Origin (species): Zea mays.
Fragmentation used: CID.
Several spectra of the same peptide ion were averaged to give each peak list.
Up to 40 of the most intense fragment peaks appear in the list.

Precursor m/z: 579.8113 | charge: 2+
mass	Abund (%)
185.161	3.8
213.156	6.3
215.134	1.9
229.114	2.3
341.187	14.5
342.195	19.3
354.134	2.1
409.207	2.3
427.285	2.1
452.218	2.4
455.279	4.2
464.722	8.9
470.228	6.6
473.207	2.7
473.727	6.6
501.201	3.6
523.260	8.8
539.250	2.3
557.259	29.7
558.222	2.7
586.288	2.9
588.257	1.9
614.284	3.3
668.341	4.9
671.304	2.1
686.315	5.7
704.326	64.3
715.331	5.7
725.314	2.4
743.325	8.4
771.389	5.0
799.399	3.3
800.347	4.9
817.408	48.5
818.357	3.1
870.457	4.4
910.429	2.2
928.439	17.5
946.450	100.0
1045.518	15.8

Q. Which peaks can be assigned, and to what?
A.
y3: 341.187
y4: 470.228
y5: 557.259
y6: 704.326
y7: 817.408
y7^2+: 409.207
y8: 946.450
y8^2+: 473.727
y9: 1045.518
y9^2+: 523.260
b2: 213.156
b3: 342.195
b4: 455.279
y4-18: 452.218
y5-18: 539.250
y6-18: 686.315
y7-18: 799.399
y8-18: 928.439
y8-18^2+: 464.722
a2: 185.161
a4: 427.285
int. VE: 229.114
int. SEH: 354.134
int. FSEH: 501.201

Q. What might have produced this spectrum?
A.
#1 LVELFSEHGK (confidence 99%)

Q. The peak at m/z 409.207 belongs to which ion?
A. m/z 409.207 corresponds to y7^2+, i.e. the last 7 residues (LFSEHGK), charge 2+.